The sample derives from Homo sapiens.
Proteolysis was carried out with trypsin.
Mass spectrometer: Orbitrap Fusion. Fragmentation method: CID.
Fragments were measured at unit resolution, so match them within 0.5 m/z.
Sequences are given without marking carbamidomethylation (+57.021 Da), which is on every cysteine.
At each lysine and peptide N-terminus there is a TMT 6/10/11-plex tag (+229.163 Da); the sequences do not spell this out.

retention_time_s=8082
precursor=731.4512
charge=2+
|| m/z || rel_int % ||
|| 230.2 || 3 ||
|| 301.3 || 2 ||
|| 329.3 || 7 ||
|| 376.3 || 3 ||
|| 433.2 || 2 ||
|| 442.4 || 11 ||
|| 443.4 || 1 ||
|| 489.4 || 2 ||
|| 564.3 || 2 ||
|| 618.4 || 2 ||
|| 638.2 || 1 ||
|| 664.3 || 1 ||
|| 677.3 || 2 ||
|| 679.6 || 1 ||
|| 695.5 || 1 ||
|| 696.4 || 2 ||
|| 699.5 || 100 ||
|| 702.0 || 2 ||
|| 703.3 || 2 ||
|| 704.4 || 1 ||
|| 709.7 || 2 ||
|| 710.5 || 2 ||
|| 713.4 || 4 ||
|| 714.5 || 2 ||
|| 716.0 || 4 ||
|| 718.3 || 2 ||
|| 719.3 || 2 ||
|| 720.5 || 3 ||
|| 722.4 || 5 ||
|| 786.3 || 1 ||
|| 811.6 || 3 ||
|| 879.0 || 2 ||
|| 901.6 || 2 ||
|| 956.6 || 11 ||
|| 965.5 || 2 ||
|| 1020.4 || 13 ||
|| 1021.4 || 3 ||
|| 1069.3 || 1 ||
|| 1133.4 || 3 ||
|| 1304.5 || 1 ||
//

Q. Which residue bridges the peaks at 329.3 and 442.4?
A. Measured gap 113.1 versus residue mass 113.1: a match to leucine or isoleucine (L/I).

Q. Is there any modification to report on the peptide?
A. Yes. To be listed: oxidation on M5.

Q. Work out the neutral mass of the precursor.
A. 1460.888 Da, calculated as (m/z − 1.00728) × 2.

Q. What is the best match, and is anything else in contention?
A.
* VIPVM(+15.99)LMGK	99%

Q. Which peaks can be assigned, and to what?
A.
301.3	a1
329.3	b1
376.3	y1
433.2	y2
442.4	b2
443.4	b2 isotope
564.3	y3
722.4	parent-18^2
1020.4	y7
1021.4	y7 isotope

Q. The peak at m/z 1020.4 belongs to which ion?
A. That's y7 at m/z 1020.4, in other words the last 7 residues (PVMLMGK), charge 1+.

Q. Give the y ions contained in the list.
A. y1, y2, y3 and y7.

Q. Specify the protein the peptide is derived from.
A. Adenosine 3'-phospho 5'-phosphosulfate transporter 1 (SLC35B2, Q8TB61), residues 220 to 228.

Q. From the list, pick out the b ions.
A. b1 and b2.